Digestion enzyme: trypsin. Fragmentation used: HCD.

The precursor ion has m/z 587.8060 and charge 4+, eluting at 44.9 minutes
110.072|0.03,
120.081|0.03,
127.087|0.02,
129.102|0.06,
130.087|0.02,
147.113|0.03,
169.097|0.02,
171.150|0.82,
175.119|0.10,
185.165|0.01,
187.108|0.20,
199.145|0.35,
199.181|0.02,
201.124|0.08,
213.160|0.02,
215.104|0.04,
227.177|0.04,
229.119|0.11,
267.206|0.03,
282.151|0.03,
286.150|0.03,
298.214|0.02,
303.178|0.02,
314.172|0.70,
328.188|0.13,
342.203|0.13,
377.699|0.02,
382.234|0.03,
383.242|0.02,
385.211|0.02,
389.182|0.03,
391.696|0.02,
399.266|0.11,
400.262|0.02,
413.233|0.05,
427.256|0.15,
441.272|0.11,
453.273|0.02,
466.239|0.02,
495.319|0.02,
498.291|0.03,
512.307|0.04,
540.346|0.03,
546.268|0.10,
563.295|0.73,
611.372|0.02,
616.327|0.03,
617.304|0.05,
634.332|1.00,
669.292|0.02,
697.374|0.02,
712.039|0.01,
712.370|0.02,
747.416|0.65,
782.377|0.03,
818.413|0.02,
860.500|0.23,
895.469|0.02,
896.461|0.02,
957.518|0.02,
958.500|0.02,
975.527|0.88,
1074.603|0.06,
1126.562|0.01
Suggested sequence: DVPGTHEFLLLDEGKWQHVK
Confidence: 0.90
Mods: none | Calculated monoisotopic mass: 2347.1961 Da | Precursor mass error: -0.5 ppm | Explained intensity: 7% | Backbone bonds with an ion: 6 of 19 | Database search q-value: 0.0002 | Residues whose order the peaks leave open: D1-V2, P3-L11, D12-G14, W16-Q17, H18-V19
Fragment ions: 110.072 = imm H | 120.081 = imm F | 129.102 = y1-H2O | 130.087 = y1-NH3 | 147.113 = y1 | 187.108 = a2 | 215.104 = b2 | 383.242 = y3 | 413.233 = y6^2 | 697.374 = y5 | 712.039 = y18^3 | 712.370 = y18^3 isotope | 1126.562 = y9
Likely interfering peptide: VVDLLAPYQR, charge 2, m/z 587.33; its peaks: 175.119 = y1 | 199.145 = b2 | 303.178 = y2 | 314.172 = b3 | 427.256 = b4 | 466.239 = y3 | 563.295 = y4 | 611.372 = b6 | 634.332 = y5 | 747.416 = y6 | 860.500 = y7 | 975.527 = y8